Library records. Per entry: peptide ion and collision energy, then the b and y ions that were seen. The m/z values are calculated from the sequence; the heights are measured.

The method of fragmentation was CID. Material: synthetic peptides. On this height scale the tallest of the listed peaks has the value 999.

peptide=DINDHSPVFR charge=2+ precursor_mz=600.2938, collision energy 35
- 175.119|17 [y1+]
- 229.118|41 [b2+]
- 298.127|4 [b5++]
- 303.174|1 [y5++]
- 322.187|120 [y2+]
- 343.161|25 [b3+]
- 371.703|49 [y6++]
- 390.170|3 [b7++]
- 421.256|15 [y3+]
- 429.217|22 [y7++]
- 439.704|8 [b8++]
- 458.188|68 [b4+]
- 486.238|292 [y8++]
- 513.238|23 [b9++]
- 518.309|999 [y4+]
- 542.780|453 [y9++]
- 595.247|25 [b5+]
- 605.341|163 [y5+]
- 682.279|609 [b6+]
- 742.399|267 [y6+]
- 779.332|8 [b7+]
- 857.426|100 [y7+]
- 878.400|96 [b8+]
- 971.469|119 [y8+]
- 1025.469|73 [b9+]
- 1084.553|1 [y9+]

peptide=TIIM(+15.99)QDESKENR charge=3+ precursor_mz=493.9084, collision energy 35
- 175.119|1 [y1+]
- 215.139|69 [b2+]
- 273.653|1 [y4++]
- 289.162|8 [y2+]
- 317.169|21 [y5++]
- 328.223|7 [b3+]
- 381.691|6 [y6++]
- 418.204|5 [y3+]
- 439.204|5 [y7++]
- 475.258|6 [b4+]
- 503.233|10 [y8++]
- 531.760|1 [b9++]
- 546.299|1 [y4+]
- 576.751|97 [y9++]
- 596.282|2 [b10++]
- 603.317|3 [b5+]
- 633.293|999 [y10++]
- 633.331|999 [y5+]
- 653.303|1 [b11++]
- 689.835|11 [y11++]
- 718.344|3 [b6+]
- 762.374|2 [y6+]
- 847.387|3 [b7+]
- 877.401|1 [y7+]
- 934.419|1 [b8+]
- 1005.460|1 [y8+]
- 1062.514|1 [b9+]

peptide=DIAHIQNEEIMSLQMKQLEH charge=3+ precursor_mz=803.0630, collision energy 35
- 229.118|8 [b2+]
- 285.119|12 [y2+]
- 300.155|13 [b3+]
- 393.202|9 [y6++]
- 398.203|20 [y3+]
- 437.214|44 [b4+]
- 457.232|17 [y7++]
- 461.225|22 [b8++]
- 526.262|31 [y4+]
- 550.298|40 [b5+]
- 557.290|38 [y9++]
- 582.288|44 [b10++]
- 654.357|80 [y5+]
- 678.357|50 [b6+]
- 679.352|49 [y11++]
- 691.324|49 [b12++]
- 747.867|94 [b13++]
- 785.397|999 [y6+]
- 792.400|116 [b7+]
- 808.395|25 [y13++]
- 865.416|43 [y14++]
- 877.416|46 [b15++]
- 913.456|58 [y7+]
- 921.442|94 [b8+]
- 929.445|106 [y15++]
- 941.464|52 [b16++]
- 985.987|167 [y16++]
- 1005.493|70 [b17++]
- 1026.540|47 [y8+]
- 1050.485|76 [b9+]
- 1054.517|49 [y17++]
- 1062.035|64 [b18++]
- 1090.035|56 [y18++]
- 1113.572|47 [y9+]
- 1126.556|69 [b19++]
- 1146.577|19 [y19++]
- 1163.569|45 [b10+]
- 1244.613|20 [y10+]
- 1294.610|23 [b11+]
- 1357.697|7 [y11+]
- 1381.642|14 [b12+]
- 1494.726|6 [b13+]
- 1622.784|7 [b14+]
- 1753.825|6 [b15+]

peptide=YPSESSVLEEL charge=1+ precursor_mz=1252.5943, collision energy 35
- 390.187|5 [y3+]
- 477.198|74 [b4+]
- 503.271|13 [y4+]
- 564.230|80 [b5+]
- 602.340|3 [y5+]
- 651.262|45 [b6+]
- 689.372|16 [y6+]
- 750.330|287 [b7+]
- 776.404|49 [y7+]
- 863.415|246 [b8+]
- 905.446|27 [y8+]
- 992.457|572 [b9+]
- 992.478|572 [y9+]
- 1089.531|66 [y10+]
- 1121.500|999 [b10+]

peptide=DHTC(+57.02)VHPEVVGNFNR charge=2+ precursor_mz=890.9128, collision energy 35
- 253.093|5 [b2+]
- 289.162|6 [y2+]
- 354.141|14 [b3+]
- 403.219|13 [y7++]
- 514.171|91 [b4+]
- 516.267|19 [y9++]
- 538.235|35 [b9++]
- 550.273|11 [y4+]
- 587.769|22 [b10++]
- 607.295|151 [y5+]
- 613.240|169 [b5+]
- 616.280|13 [b11++]
- 634.331|13 [y11++]
- 673.301|13 [b12++]
- 706.363|200 [y6+]
- 714.346|51 [y12++]
- 746.836|14 [b13++]
- 750.299|438 [b6+]
- 764.870|260 [y13++]
- 805.432|87 [y7+]
- 833.399|913 [y14++]
- 847.352|32 [b7+]
- 934.474|33 [y8+]
- 976.394|50 [b8+]
- 1031.527|999 [y9+]
- 1075.463|139 [b9+]
- 1168.586|546 [y10+]
- 1174.531|83 [b10+]
- 1345.595|27 [b12+]
- 1427.685|36 [y12+]
- 1528.733|78 [y13+]
- 1665.791|8 [y14+]

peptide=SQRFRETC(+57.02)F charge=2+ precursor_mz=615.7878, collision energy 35
- 216.098|144 [b2+]
- 260.137|32 [b4++]
- 326.117|511 [y2+]
- 338.188|511 [b5++]
- 372.199|411 [b3+]
- 402.709|999 [b6++]
- 427.165|190 [y3+]
- 453.233|790 [b7++]
- 508.243|223 [y7++]
- 519.267|549 [b4+]
- 533.248|681 [b8++]
- 556.207|183 [y4+]
- 572.272|419 [y8++]
- 675.369|151 [b5+]
- 712.308|307 [y5+]
- 804.411|61 [b6+]
- 859.377|688 [y6+]
- 905.459|27 [b7+]
- 1015.478|6 [y7+]

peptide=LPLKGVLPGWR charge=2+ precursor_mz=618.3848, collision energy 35
- 175.119|3 [y1+]
- 211.144|68 [b2+]
- 255.176|8 [b5++]
- 304.710|1 [b6++]
- 314.682|2 [y5++]
- 324.228|81 [b3+]
- 361.198|6 [y2+]
- 361.252|6 [b7++]
- 364.216|1 [y6++]
- 409.779|2 [b8++]
- 418.220|12 [y3+]
- 438.289|3 [b9++]
- 452.323|152 [b4+]
- 456.774|272 [y8++]
- 509.345|41 [b5+]
- 515.273|323 [y4+]
- 531.329|12 [b10++]
- 608.413|104 [b6+]
- 628.357|207 [y5+]
- 721.497|180 [b7+]
- 727.425|126 [y6+]
- 784.446|999 [y7+]
- 818.550|8 [b8+]
- 875.571|7 [b9+]
- 912.541|246 [y8+]
- 1025.625|108 [y9+]
- 1061.651|24 [b10+]
- 1122.678|9 [y10+]

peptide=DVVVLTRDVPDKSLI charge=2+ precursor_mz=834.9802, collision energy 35
- 245.186|1 [y2+]
- 314.171|42 [b3+]
- 332.218|2 [y3+]
- 386.234|1 [y7++]
- 392.240|15 [b7++]
- 413.239|26 [b4+]
- 460.313|43 [y4+]
- 499.287|1 [b9++]
- 526.324|8 [b5+]
- 547.814|3 [b10++]
- 572.322|4 [y10++]
- 575.340|7 [y5+]
- 605.327|1 [b11++]
- 627.371|6 [b6+]
- 628.864|12 [y11++]
- 669.375|6 [b12++]
- 672.393|322 [y6+]
- 678.398|33 [y12++]
- 712.891|172 [b13++]
- 727.932|29 [y13++]
- 769.433|72 [b14++]
- 771.461|95 [y7+]
- 777.467|36 [y14++]
- 783.472|60 [b7+]
- 886.488|11 [y8+]
- 898.499|215 [b8+]
- 997.568|999 [b9+]
- 1042.589|19 [y9+]
- 1094.620|14 [b10+]
- 1143.637|51 [y10+]
- 1209.647|121 [b11+]
- 1256.721|46 [y11+]
- 1337.742|56 [b12+]
- 1355.789|24 [y12+]
- 1424.774|2 [b13+]
- 1454.858|3 [y13+]
- 1537.858|1 [b14+]